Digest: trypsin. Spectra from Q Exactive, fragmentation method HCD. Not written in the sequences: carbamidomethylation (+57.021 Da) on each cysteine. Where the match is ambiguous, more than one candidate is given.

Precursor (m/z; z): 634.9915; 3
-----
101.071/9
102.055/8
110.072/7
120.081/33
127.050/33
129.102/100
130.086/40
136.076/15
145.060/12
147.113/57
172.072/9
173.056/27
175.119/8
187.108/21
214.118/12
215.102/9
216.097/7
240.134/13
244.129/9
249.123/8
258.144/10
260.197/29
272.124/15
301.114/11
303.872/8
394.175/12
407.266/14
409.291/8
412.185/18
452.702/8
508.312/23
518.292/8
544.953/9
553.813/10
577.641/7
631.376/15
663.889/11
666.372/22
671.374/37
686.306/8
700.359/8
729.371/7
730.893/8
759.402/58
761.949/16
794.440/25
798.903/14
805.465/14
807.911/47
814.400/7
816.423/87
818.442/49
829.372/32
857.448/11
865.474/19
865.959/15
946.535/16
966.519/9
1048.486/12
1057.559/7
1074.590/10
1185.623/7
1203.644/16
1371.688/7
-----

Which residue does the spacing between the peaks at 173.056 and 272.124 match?
The gap comes to 99.068. The residue that fits is valine (V), residue mass 99.068.

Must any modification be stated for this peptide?
No, there is none to report.

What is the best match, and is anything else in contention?
1. GDVNGEKEQKFYTFLK 99%

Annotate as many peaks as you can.
101.071 = imm Q; 102.055 = imm E; 120.081 = imm F; 129.102 = y1-H2O+; 130.086 = y1-NH3+; 136.076 = imm Y; 145.060 = a2+; 147.113 = y1+; 172.072 = internal NG; 173.056 = b2+; 187.108 = internal DV-CO; 214.118 = internal VN; 215.102 = internal DV; 240.134 = internal EK-H2O; 244.129 = a3+; 249.123 = internal TF; 258.144 = internal EK; 260.197 = y2+; 272.124 = b3+; 301.114 = internal NGE; 394.175 = internal FYT-H2O; 407.266 = y3+; 412.185 = internal FYT; 508.312 = y4+; 577.641 = y14+++; 666.372 = y10++; 671.374 = y5+; 730.893 = y11++; 759.402 = y12++; 807.911 = y13-NH3++; 816.423 = y13++; 818.442 = y6+; 829.372 = b8+; 857.448 = y14-NH3++; 865.959 = y14++; 946.535 = y7+; 1074.590 = y8+; 1185.623 = y9-H2O+; 1203.644 = y9+